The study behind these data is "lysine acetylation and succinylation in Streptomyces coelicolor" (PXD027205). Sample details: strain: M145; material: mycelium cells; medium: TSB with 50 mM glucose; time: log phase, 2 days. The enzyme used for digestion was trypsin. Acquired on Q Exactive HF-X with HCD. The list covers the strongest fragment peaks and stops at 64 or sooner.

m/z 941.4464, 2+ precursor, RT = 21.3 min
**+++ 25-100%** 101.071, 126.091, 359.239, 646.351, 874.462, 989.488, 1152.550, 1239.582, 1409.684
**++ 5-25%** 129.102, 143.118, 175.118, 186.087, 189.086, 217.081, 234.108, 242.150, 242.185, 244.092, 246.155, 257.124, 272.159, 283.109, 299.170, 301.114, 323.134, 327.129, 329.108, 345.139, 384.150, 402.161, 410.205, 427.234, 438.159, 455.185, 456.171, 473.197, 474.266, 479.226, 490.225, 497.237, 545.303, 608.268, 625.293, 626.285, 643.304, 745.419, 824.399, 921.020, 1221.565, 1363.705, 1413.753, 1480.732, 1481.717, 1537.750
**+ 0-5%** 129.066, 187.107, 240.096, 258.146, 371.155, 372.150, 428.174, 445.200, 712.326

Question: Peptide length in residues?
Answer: 17 residues.

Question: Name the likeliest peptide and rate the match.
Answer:
1) TDQGAK(+42.01)SYDEVTADLAR	0.99

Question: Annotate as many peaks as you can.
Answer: 175.12 (y1), 246.16 (y2), 359.24 (y3), 474.27 (y4), 545.30 (y5), 646.35 (y6), 745.42 (y7), 874.46 (y8), 989.49 (y9), 1152.55 (y10), 1239.58 (y11), 1409.68 (y12), 1480.73 (y13), 1537.75 (y14), 217.08 (b2), 345.14 (b3), 402.16 (b4), 473.20 (b5), 643.30 (b6), 1221.57 (y11-H2O), 824.40 (y15-H2O 2+), 327.13 (b3-H2O), 384.15 (b4-H2O), 455.19 (b5-H2O), 456.17 (b5-NH3), 625.29 (b6-H2O), 712.33 (b7-H2O), 189.09 (a2), 445.20 (a5), 129.07 (internal GA), 186.09 (internal QG), 242.15 (internal AK(+42.01)), 244.09 (internal DQ), 257.12 (internal QGA), 258.15 (internal K(+42.01)S), 272.16 (internal VTA), 299.17 (internal GAK(+42.01)), 301.11 (internal DQG), 372.15 (internal DQGA), 101.07 (imm Q), 126.09 (imm K(ac)-NH3), 143.12 (imm K(ac))